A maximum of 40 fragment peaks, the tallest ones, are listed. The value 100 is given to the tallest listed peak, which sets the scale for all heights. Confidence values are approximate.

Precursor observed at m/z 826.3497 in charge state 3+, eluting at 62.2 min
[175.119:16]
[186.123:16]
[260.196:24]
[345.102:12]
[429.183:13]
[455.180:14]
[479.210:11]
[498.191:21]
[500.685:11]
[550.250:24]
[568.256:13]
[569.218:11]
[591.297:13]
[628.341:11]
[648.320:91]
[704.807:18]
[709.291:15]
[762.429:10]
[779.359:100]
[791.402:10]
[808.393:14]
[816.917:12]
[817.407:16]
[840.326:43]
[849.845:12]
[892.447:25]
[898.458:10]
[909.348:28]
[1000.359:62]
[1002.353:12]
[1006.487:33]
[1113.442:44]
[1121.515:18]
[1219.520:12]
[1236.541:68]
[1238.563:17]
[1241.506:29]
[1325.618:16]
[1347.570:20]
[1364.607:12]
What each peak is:
260.196 → y2 +LK
591.297 → y5 +SED
648.320 → y6 +G
779.359 → y7 +M
892.447 → y8 +L
1006.487 → y9 +N
1121.515 → y10 +D
1236.541 → y11 +N[Deamidated]
1364.607 → y12 +Q
498.191 → b5
709.291 → b7 +PN
840.326 → b8 +M
1000.359 → b9 +C[Carbamidomethyl]
500.685 → b9++
1113.442 → b10 +L
1241.506 → b11 +Q
849.845 → b15++
1219.520 → y11-NH3
1347.570 → y12-NH3
345.102 → internal N[Deamidated]DN
ID: DGTSHPNMC[Carbamidomethyl]LQN[Deamidated]DNLMGSEDLK
Confidence in the match: confident
Mass error: -1.3 ppm | Matched intensity: 70% | Backbone bonds with an ion: 13 of 21 | Taxon: Mus musculus | Observed mass: 2476.027 Da

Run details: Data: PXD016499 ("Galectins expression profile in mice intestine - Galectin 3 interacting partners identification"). Biological source: Mus musculus. The sample: strain: C57BL/6; material: jejunum enterocytes. The proteins had been digested by trypsin. Acquired with HCD fragmentation.